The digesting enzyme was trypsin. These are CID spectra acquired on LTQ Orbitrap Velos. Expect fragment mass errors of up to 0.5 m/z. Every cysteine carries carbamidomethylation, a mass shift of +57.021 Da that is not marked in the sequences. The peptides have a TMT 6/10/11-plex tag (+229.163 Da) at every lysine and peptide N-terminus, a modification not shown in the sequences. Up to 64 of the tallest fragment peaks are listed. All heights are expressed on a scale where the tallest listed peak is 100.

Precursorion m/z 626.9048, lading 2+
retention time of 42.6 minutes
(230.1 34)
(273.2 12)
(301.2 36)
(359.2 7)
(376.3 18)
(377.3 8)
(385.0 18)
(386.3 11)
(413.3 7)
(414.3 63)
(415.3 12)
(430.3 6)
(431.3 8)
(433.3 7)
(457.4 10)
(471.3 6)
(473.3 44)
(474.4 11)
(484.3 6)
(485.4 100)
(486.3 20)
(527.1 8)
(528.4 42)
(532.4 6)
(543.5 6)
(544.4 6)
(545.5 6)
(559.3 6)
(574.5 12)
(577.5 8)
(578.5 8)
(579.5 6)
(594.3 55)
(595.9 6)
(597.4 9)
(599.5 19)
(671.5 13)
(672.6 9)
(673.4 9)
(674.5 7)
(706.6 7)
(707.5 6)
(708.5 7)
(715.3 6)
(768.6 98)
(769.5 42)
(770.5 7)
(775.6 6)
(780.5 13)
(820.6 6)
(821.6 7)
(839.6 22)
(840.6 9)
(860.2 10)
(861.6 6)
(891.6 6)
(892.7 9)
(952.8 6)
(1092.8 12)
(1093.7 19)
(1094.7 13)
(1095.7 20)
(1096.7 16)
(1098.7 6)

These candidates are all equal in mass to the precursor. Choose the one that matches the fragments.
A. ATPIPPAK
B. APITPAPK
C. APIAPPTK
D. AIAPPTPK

Answer: D

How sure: almost certain
Annotated peaks:
- a1, 273.2
- b1, 301.2
- y1, 376.3
- y5^2+, 385.0
- a2, 386.3
- b2, 414.3
- b2 iso1, 415.3
- a3, 457.4
- y2, 473.3
- y2 iso1, 474.4
- b3, 485.4
- b3 iso1, 486.3
- y3, 574.5
- y4, 671.5
- y5, 768.6
- y5 iso1, 769.5
- b6, 780.5
- y6-18, 821.6
- y6, 839.6
- y6 iso1, 840.6
- y7, 952.8